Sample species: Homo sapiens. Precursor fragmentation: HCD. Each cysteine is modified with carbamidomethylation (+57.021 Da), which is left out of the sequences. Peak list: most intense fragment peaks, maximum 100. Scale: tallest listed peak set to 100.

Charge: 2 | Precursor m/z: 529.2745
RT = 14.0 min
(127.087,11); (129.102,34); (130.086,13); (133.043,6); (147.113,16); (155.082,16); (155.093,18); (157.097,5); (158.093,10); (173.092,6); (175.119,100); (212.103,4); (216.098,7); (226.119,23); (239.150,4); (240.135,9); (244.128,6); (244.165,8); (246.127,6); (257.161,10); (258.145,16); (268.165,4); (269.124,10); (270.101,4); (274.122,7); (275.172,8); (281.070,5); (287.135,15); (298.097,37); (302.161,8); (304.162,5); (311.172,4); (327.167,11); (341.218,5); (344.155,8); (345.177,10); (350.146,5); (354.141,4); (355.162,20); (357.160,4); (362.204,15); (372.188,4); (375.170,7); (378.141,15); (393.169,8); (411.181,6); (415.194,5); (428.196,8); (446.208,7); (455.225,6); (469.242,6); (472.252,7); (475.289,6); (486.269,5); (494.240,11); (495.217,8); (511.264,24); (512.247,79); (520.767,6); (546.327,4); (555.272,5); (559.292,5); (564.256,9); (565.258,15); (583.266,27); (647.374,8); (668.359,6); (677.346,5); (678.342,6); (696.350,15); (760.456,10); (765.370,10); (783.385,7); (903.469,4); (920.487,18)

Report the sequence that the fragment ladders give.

The precursor, m/z 529.2745 with charge state 2+, has neutral mass 1056.534 Da.

y-ion series, C-terminus onward, starting at 19.018 (water plus a proton):
y1 147.113: +128.095 = K
y2 275.172: +128.059 = Q
y3 362.204: +87.032 = S
y4 475.289: +113.085 = L/I
y5 546.327: +71.038 = A
y6 647.374: +101.047 = T
y7 760.456: +113.082 = L/I
y8 920.487: +160.031 = C(+57.02)
Final y -> MH+: 137.05 = H

b series from the N-terminal end, starting value H+ (1.007):
b2 298.097: +297.090 = a gap consistent with C(+57.02) + H
b3 411.181: +113.084 = L/I
b5 583.266: +172.085 = a gap consistent with A + T
b6 696.350: +113.084 = L/I
b7 783.385: +87.035 = S
Last b ion to whole peptide (MH+, less water): 256.15 = a gap consistent with K + Q

HCLTALSQK is the matched peptide, and its calculated mass is 1056.539 Da. These steps cannot tell L from I.

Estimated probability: 99%
Interpreted peaks:
- y1-H2O, 129.102
- y1-NH3, 130.086
- C(cam) immonium, 133.043
- y1, 147.113
- y2-H2O, 257.161
- y2-NH3, 258.145
- a2, 270.101
- y2, 275.172
- b2, 298.097
- y3-NH3, 345.177
- int(CLT-H2O), 357.160
- y3, 362.204
- int(CLT), 375.170
- b3-H2O, 393.169
- b3, 411.181
- int(CLTA), 446.208
- y4, 475.289
- precursor-NH3^2, 520.767
- y5, 546.327
- a5, 555.272
- b5-H2O, 565.258
- b5, 583.266
- y6, 647.374
- a6, 668.359
- b6-H2O, 678.342
- b6, 696.350
- y7, 760.456
- b7-H2O, 765.370
- b7, 783.385
- y8-NH3, 903.469
- y8, 920.487